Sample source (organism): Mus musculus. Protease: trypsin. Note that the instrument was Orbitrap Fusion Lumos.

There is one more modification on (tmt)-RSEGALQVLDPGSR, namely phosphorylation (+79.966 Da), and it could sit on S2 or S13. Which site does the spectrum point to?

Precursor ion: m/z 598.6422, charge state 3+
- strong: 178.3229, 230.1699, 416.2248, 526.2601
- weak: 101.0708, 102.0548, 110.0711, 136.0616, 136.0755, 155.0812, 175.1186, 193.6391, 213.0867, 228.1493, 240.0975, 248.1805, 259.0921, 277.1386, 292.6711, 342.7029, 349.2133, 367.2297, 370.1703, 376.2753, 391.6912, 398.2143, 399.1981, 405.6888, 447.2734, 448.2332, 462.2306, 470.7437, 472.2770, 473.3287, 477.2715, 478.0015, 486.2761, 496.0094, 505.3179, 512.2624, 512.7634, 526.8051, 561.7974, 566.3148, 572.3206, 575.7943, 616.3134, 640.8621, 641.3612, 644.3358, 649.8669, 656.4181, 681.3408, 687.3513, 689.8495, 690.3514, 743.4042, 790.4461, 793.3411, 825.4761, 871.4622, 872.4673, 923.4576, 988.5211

The modified site is S2, giving (tmt)-RS(ph)EGALQVLDPGSR. b5++ at 405.6888, y4+ at 416.2248 and b7++ at 526.2601: consistent with S2, not with S13.

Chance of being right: 99%
Assignments: 101.07 = immonium Q, 102.05 = immonium E, 155.08 = internal PG, 175.12 = y1+, 193.64 = b1++, 213.09 = internal DP, 228.15 = b2-H3PO4++, 230.17 = tag ion, 277.14 = b2++, 292.67 = b3-H3PO4++, 370.17 = b4++, 398.21 = y4-H2O+, 399.20 = y4-NH3+, 405.69 = b5++, 416.22 = y4+, 462.23 = b6++, 477.27 = b7-H3PO4++, 526.26 = b7++, 526.81 = b8-H3PO4++, 575.79 = b8++, 640.86 = b10-H3PO4++, 641.36 = b4-H3PO4+, 644.34 = y6+, 681.34 = b10-NH3++, 689.85 = b10++, 690.35 = b10++ M+1, 743.40 = y7+, 793.34 = b5-NH3+, 825.48 = b6-H3PO4+, 871.46 = y8+, 872.47 = y8+ M+1, 923.46 = b6+